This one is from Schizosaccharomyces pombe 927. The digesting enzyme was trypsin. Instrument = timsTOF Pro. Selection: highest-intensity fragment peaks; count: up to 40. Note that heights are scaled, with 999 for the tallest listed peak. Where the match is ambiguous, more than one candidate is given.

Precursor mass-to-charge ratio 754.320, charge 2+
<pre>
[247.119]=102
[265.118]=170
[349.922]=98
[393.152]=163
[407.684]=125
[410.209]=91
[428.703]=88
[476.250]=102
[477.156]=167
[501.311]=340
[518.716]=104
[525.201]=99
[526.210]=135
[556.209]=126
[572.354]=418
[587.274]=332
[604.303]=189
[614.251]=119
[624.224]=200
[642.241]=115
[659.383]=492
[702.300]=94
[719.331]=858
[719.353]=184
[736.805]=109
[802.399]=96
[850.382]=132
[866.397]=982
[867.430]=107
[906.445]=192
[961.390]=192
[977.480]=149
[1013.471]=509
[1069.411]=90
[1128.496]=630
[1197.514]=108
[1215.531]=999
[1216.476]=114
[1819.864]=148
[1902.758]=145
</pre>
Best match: EYSDFFDQNSQK (high)
Formula: C66H90N16O25; Monoisotopic mass: 1506.6263 Da; Bond coverage: 7 of 11; Measured neutral mass: 1506.625 Da
Assigned peaks:
<pre>
[247.119]=102 = unassigned
[265.118]=170 = a2
[349.922]=98 = unassigned
[393.152]=163 = unassigned
[407.684]=125 = unassigned
[410.209]=91 = unassigned
[428.703]=88 = unassigned
[476.250]=102 = y4
[477.156]=167 = b4-H2O
[501.311]=340 = unassigned
[518.716]=104 = unassigned
[525.201]=99 = int(DFFD)
[526.210]=135 = unassigned
[556.209]=126 = unassigned
[572.354]=418 = unassigned
[587.274]=332 = y5-NH3
[604.303]=189 = y5
[614.251]=119 = unassigned
[624.224]=200 = b5-H2O
[642.241]=115 = b5
[659.383]=492 = unassigned
[702.300]=94 = y6-NH3
[719.331]=858 = y6
[719.353]=184 = unassigned
[736.805]=109 = unassigned
[802.399]=96 = unassigned
[850.382]=132 = unassigned
[866.397]=982 = y7
[867.430]=107 = unassigned
[906.445]=192 = unassigned
[961.390]=192 = unassigned
[977.480]=149 = unassigned
[1013.471]=509 = y8
[1069.411]=90 = unassigned
[1128.496]=630 = y9
[1197.514]=108 = y10-H2O
[1215.531]=999 = y10
[1216.476]=114 = unassigned
[1819.864]=148 = unassigned
[1902.758]=145 = unassigned
</pre>